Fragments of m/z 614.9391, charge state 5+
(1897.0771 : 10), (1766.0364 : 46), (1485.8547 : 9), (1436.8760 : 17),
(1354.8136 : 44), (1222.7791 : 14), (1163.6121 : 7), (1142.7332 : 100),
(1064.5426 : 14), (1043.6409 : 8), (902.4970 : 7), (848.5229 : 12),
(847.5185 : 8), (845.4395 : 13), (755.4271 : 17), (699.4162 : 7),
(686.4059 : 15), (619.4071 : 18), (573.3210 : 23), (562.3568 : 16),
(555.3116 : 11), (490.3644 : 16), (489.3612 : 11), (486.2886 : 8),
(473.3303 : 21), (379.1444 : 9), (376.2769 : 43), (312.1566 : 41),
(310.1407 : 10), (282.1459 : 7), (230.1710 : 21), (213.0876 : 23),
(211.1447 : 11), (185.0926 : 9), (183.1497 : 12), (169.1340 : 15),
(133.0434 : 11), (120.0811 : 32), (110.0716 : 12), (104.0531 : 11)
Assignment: (+229.16)-ANASIC(+57.02)FAVPDPLMPDPSK(+229.16)QPK(+229.16)
Confidence: 0.90
Modified residues: a TMT 6/10/11-plex tag on the N-terminus, carbamidomethylation on C6, a TMT 6/10/11-plex tag on K19 and a TMT 6/10/11-plex tag on K22 | Elemental formula: C129[13C]12H227N30[15N]3O38S2 | Intensity explained: 65% | Bonds covered: 10 of 21 | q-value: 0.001 | Organism: Homo sapiens | Order taken from the database: A1-A3, C6-A8, P10-L13, P15-D16, P17-Q20
Peak annotations:
104.0531	imm(M)
120.0811	imm(F)
133.0434	imm(C(cam))
183.1497	internal PL-CO
185.0926	internal PS
211.1447	internal PL
213.0876	internal PD
230.1710	intact tag
310.1407	internal PDP
312.1566	internal VPD
376.2769	y1
379.1444	internal C(+57.02)FA
473.3303	y2
486.2886	b3
555.3116	b4-H2O
573.3210	b4
686.4059	b5
1064.5426	b8
1142.7332	y6
1163.6121	b9
1354.8136	y8
1485.8547	y9

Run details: organism=Homo sapiens. Recorded for this sample: strain: iPSC line with NKX2-1 GFP and SFTPC tdTomato reporters; material: iPSC-derived alveolar epithelial type 2 cells; genotype: doxycycline-inducible KRAS G12D in AAVS1; extract: whole proteome; tmt mix: doxycycline vs vehicle. The protease used was trypsin. The peptides were measured on Q Exactive HF-X. Peaks come from MaxQuant's processed lists, in which most multiply charged fragments are given as 1+.